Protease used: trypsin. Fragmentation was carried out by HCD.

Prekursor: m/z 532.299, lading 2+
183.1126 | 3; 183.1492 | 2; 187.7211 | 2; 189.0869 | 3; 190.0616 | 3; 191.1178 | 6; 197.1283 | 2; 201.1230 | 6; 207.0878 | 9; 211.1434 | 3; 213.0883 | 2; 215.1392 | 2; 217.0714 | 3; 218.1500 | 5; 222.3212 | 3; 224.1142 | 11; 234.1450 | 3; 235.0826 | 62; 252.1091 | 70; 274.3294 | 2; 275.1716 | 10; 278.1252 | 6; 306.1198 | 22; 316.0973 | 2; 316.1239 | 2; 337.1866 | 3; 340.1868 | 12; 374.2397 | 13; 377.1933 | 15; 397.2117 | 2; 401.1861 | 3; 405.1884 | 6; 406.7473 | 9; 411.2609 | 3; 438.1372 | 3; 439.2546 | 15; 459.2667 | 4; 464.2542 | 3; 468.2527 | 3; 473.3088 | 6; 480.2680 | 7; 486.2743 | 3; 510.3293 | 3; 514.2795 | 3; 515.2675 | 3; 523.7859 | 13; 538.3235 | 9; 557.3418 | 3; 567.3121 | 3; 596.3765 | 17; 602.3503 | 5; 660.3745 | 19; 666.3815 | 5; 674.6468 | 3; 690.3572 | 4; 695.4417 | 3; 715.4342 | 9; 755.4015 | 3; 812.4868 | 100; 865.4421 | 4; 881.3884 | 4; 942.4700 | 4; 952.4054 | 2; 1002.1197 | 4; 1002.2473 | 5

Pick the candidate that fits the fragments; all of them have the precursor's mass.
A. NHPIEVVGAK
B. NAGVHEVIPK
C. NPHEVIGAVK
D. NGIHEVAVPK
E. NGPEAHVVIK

A
Ion matches (b and y): 10 for A, 0 for B, 3 for C, 0 for D and 0 for E.

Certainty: almost certain
Assignments: 183.1492 = internal PI-CO, 201.1230 = y2-NH3, 211.1434 = internal PI, 218.1500 = y2, 224.1142 = a2, 235.0826 = b2-NH3, 252.1091 = b2, 275.1716 = y3, 340.1868 = internal PIE, 374.2397 = y4, 406.7473 = y8++, 439.2546 = internal PIEV, 473.3088 = y5, 523.7859 = parent-NH3++, 538.3235 = internal PIEVV, 602.3503 = y6, 690.3572 = b6, 715.4342 = y7, 812.4868 = y8